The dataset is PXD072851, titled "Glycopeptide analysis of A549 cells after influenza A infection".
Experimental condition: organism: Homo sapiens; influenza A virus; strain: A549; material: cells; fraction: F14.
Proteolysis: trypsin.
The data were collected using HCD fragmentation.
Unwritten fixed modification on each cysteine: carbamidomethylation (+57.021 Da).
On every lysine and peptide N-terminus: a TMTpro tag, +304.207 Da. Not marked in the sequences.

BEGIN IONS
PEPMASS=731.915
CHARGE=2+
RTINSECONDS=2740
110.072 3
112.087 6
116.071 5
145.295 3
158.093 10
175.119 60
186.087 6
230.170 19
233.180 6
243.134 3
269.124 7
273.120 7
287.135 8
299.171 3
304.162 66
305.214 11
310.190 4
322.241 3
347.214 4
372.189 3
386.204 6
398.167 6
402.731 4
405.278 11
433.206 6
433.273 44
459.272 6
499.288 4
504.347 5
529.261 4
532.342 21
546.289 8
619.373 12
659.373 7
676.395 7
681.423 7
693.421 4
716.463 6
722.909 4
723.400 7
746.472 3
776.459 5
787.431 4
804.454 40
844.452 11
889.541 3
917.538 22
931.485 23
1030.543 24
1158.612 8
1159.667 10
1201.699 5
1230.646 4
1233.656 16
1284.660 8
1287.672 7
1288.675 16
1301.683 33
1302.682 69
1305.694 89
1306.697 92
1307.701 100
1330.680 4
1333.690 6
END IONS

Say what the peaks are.
y1 +R 175.12, y2 +E 304.16, y3 +E 433.21, y4 +L 546.29, y5 +L 659.37, y6 +Q 787.43, y7 +G 844.45, y8 +S 931.49, b1 +Q 433.27, b2 +V 532.34, b3 +S 619.37, b4 +G 676.40, b5 +Q 804.45, b6 +L 917.54, b8 +LE 1159.67, y1-NH3 158.09, y2-NH3 287.14, y4-NH3 529.26, a1 405.28, a2 504.35, a5 776.46, a6 889.54, p-H2O 2+ 722.91, p-NH3 2+ 723.40, int GQ 186.09, int LE 243.13, int SGQ 273.12, int GQL 299.17, int VSGQ 372.19, int SGQL 386.20, Imm-R-NH3 112.09, tag ion 305.21

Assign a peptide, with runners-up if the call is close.
  QVSGQLLEER [99%]

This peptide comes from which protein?
Mitotic spindle assembly checkpoint protein MAD1 (MAD1L1, Q9Y6D9, Homo sapiens), residues 375 to 384.

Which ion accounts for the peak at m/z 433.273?
Peak at m/z 433.273, assigned b1: the first residue (Q), charge 1+.